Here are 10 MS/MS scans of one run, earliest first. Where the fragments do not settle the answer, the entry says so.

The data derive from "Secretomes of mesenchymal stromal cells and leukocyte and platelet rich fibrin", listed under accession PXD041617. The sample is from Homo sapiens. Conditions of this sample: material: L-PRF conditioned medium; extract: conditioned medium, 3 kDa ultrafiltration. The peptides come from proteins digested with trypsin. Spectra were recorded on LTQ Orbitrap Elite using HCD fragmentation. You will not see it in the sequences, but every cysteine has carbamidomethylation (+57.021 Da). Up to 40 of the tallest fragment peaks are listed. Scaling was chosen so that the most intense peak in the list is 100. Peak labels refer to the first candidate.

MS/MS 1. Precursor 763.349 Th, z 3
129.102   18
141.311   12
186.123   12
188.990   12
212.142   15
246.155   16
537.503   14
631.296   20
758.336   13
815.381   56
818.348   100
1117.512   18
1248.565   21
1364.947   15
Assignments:
mz,ion
246.16,y2
818.35,y7
1117.51,y10
1248.57,y11
631.30,b5
815.38,b7
186.12,int. GK
Peptide call: RLCNSPSPQMNGKPCEGEAR 0.90
Mods: only the fixed ones | Calculated mass: 2287.0256 Da | Share of listed intensity explained: 71% | Termini: one end was not made by the enzyme

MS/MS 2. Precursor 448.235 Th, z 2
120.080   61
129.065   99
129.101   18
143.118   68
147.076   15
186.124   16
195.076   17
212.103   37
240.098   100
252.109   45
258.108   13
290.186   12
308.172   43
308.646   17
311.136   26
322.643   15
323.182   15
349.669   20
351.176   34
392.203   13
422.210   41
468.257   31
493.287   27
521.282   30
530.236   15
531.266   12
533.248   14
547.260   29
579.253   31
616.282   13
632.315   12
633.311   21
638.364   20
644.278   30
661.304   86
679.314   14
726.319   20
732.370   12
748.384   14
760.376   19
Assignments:
mz,ion
468.26,y4
638.36,y6
258.11,b2
679.31,b6
240.10,b2-H2O
311.14,b3-H2O
547.26,b5-H2O
661.30,b6-H2O
760.38,b7-H2O
308.17,int. AVH
351.18,int. VHN
Peptide call: EQAVHNVV 0.70

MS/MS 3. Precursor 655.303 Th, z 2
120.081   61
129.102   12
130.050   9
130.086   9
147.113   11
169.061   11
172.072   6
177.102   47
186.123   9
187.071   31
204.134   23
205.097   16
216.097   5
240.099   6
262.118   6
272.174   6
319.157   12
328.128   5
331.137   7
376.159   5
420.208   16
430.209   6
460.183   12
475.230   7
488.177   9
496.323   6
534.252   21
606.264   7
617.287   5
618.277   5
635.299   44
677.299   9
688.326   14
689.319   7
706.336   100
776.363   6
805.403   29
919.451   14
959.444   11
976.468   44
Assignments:
mz,ion
147.11,y1
204.13,y2
319.16,y3
420.21,y4
534.25,y5
635.30,y6
706.34,y7
805.40,y8
919.45,y9
976.47,y10
187.07,b2
776.36,b8
129.10,y1-H2O
130.09,y1-NH3
186.12,y2-H2O
617.29,y6-H2O
618.28,y6-NH3
688.33,y7-H2O
959.44,y10-NH3
169.06,b2-H2O
488.18,b5-NH3
172.07,int. GN
177.10,int. GF-CO
205.10,int. GF
216.10,int. TN
262.12,int. GFG
376.16,int. GFGN
120.08,imm. F
Peptide call: Q[+0.9840]GFGNVATNTDGK 0.99
Mods: deamidation on Q1 | Calculated mass: 1308.5946 Da | Share of listed intensity explained: 87%

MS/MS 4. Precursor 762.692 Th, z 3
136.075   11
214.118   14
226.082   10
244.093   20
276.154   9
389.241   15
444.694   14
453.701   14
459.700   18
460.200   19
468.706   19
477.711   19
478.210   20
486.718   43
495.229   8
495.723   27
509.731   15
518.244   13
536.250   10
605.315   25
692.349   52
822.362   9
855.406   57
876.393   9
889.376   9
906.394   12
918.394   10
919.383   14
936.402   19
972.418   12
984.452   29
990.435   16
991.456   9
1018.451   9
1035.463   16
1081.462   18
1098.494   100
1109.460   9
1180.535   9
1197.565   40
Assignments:
mz,ion
276.15,y2
389.24,y3
605.32,y5
692.35,y6
855.41,y7
984.45,y8
1098.49,y9
1197.57,y10
876.39,b6
990.44,b7
495.72,b7^2+
1081.46,y9-NH3
1180.54,y10-NH3
972.42,b7-H2O
486.72,b7-H2O^2+
536.25,b8-H2O^2+
214.12,int. NV
226.08,int. NE-H2O
244.09,int. NE
136.08,imm. Y
Peptide call: QVK[+162.0528]DNENVVNEYSSELEK 0.85
Mods: a hexose on K3 | Calculated mass: 2285.0547 Da | Share of listed intensity explained: 66%

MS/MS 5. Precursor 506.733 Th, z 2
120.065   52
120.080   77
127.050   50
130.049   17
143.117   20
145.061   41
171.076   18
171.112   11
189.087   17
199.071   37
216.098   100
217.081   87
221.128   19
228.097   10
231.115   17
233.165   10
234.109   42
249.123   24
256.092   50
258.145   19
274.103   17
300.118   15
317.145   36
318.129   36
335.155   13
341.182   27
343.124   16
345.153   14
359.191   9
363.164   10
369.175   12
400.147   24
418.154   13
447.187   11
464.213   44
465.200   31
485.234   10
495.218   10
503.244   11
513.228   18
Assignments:
mz,ion
120.07,y1
234.11,y2
335.16,y3
145.06,b2
274.10,b3
418.15,b5
216.10,y2-H2O
217.08,y2-NH3
317.15,y3-H2O
318.13,y3-NH3
464.21,y4-H2O
465.20,y4-NH3
127.05,b2-H2O
256.09,b3-H2O
343.12,b4-H2O
400.15,b5-H2O
513.23,b6-H2O
143.12,int. GI-CO
171.11,int. GI
221.13,int. FT-CO
249.12,int. FT
258.15,int. SGI
345.15,int. FTN-H2O
363.16,int. FTN
120.08,imm. F
Peptide call: GSESGIFTNT 0.99
Mods: none | Calculated mass: 1011.4509 Da | Share of listed intensity explained: 79% | Termini: one end was not made by the enzyme

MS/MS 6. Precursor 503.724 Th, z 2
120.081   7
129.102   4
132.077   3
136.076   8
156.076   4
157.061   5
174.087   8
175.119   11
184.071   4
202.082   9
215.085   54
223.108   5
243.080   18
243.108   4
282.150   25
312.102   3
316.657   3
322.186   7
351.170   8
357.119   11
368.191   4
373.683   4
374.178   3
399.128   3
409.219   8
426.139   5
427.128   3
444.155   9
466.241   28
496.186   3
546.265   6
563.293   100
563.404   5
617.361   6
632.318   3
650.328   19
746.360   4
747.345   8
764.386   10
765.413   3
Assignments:
mz,ion
175.12,y1
322.19,y2
409.22,y3
466.24,y4
563.29,y5
282.15,y5^2+
650.33,y6
747.35,y7
374.18,y7^2+
357.12,b3
444.16,b4
546.27,y5-NH3
632.32,y6-H2O
316.66,y6-H2O^2+
426.14,b4-H2O
427.13,b4-NH3
120.08,imm. F
Peptide call: CVN[-17.0265]SPGSFR 0.35

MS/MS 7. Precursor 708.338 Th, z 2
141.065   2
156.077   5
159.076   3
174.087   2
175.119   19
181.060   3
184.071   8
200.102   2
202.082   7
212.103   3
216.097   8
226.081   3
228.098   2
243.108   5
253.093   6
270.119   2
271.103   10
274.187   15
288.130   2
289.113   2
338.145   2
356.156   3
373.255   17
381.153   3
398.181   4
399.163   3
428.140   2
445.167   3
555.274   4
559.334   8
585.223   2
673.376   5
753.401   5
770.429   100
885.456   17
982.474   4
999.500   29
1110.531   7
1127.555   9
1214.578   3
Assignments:
mz,ion
175.12,y1
274.19,y2
373.26,y3
559.33,y4
673.38,y5
770.43,y6
885.46,y7
999.50,y8
1127.56,y9
1214.58,y10
202.08,b2
289.11,b3
753.40,y6-NH3
982.47,y8-NH3
1110.53,y9-NH3
555.27,y9-H2O^2+
184.07,b2-H2O
271.10,b3-H2O
399.16,b4-H2O
174.09,a2
212.10,int. PN
216.10,int. SQ
243.11,int. QN
398.18,int. PNW
445.17,int. SQND
Peptide call: [+43.0058]-GTSQNDPNWVVR 0.85
Mods: carbamylation on the N-terminus | Calculated mass: 1414.6589 Da | Share of listed intensity explained: 87%

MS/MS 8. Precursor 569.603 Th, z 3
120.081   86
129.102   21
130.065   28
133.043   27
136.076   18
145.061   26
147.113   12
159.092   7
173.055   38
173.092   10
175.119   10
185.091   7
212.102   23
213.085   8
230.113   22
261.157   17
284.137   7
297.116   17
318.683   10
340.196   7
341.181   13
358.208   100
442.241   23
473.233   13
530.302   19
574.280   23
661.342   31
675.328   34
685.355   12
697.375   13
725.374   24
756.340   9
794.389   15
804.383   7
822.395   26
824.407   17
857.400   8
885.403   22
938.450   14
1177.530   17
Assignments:
mz,ion
147.11,y1
261.16,y2
358.21,y3
473.23,y4
574.28,y5
675.33,y6
822.40,y7
173.06,b1
442.24,b3
725.37,b5
885.40,b6
129.10,y1-H2O
340.20,y3-H2O
341.18,y3-NH3
804.38,y7-H2O
145.06,a1
697.38,a5
185.09,int. DP-CO
212.10,int. PN
213.09,int. DP
284.14,int. PW
120.08,imm. F
133.04,imm. C(cam)
159.09,imm. W
Peptide call: [+43.0058]-ELRPWCFTTDPNK 0.90
Mods: carbamylation on the N-terminus | Calculated mass: 1705.7882 Da | Share of listed intensity explained: 69%

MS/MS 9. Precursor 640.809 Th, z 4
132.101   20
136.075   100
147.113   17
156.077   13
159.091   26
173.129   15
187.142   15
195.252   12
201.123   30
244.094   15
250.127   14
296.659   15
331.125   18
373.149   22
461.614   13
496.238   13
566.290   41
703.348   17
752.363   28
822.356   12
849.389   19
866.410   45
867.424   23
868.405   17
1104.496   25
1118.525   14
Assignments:
mz,ion
147.11,y1
566.29,y4
752.36,y5
866.41,y6
201.12,b2
703.35,b6
1104.50,b10
849.39,y6-NH3
173.13,a2
244.09,int. QD
331.13,int. SQD
136.08,imm. Y
159.09,imm. W
Peptide call: VTITCQASQDISNYLNWYQQK 0.90
Mods: only the fixed ones | Calculated mass: 2559.2064 Da | Share of listed intensity explained: 66%

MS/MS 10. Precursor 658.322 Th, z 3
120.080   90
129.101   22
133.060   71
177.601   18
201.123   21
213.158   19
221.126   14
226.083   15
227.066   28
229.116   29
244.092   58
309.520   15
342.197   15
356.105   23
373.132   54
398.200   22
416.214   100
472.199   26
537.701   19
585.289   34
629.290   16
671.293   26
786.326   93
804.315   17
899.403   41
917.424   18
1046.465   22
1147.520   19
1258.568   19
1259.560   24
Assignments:
mz,ion
416.21,y4
671.29,y7
786.33,y8
899.40,y9
1046.47,y10
1147.52,y11
244.09,b2
373.13,b3
472.20,b4
585.29,b5
129.10,y1-H2O
398.20,y4-H2O
1258.57,y12-NH3
629.29,y12-H2O^2+
226.08,b2-H2O
227.07,b2-NH3
356.11,b3-NH3
201.12,int. EV-CO
213.16,int. VL
229.12,int. EV
342.20,int. EVL
120.08,imm. F
1259.56,y12-NH3 isotope
Peptide call: DQEVLLQTFLDD[-18.0106]ASPGDK 0.40 or DQEVLLQTFLDDAS[-18.0106]PGDK 0.35 or DQEVLLQTFLDDASPGD[-18.0106]K 0.10
The doubt is over which residue is modified.